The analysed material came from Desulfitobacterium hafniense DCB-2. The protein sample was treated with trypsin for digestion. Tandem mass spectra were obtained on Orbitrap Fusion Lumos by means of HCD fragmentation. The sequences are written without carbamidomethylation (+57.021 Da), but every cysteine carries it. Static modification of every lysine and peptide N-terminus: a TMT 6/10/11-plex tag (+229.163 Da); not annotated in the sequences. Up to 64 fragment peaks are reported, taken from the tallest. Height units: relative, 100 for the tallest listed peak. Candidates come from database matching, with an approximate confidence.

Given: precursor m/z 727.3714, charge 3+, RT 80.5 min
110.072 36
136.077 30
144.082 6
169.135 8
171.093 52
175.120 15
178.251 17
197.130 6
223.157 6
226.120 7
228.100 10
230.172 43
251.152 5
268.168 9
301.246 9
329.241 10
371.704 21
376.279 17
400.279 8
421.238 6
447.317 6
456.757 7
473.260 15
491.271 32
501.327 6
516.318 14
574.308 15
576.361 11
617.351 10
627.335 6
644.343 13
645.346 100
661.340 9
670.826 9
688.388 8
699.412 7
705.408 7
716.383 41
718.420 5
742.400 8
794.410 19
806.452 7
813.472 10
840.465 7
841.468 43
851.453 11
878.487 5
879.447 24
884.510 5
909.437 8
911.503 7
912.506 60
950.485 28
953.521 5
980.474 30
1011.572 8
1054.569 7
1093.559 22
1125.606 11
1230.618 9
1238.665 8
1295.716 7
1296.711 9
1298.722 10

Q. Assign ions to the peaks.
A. y1 +R = 175.120; y4 +EIV = 516.318; y6 +YD = 794.410; y7 +D = 909.437; y8 +A = 980.474; y9 +L = 1093.559; y10 +H = 1230.618; b3 +SSS = 491.271; b5 +PQ = 716.383; b6 +Y = 879.447; b7 +A = 950.485; b3-H2O = 473.260; b10-H2O²⁺ = 627.335; a5 = 688.388; a6 = 851.453; imm. H = 110.072; imm. Y = 136.077; whole tag = 230.172

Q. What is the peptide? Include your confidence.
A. SSSPQYAHLADYDEIVR
Probability: 0.99

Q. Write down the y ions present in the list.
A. y1, y4, y6, y7, y8, y9 and y10.

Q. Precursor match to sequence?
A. A theoretical m/z of 727.3656 puts the error at +8.0 ppm.

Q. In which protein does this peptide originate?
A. site-specific DNA-methyltransferase (adenine-specific) (Dhaf_3954, B8FSH9), residues 441 to 457.

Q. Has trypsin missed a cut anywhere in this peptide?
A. Zero missed sites.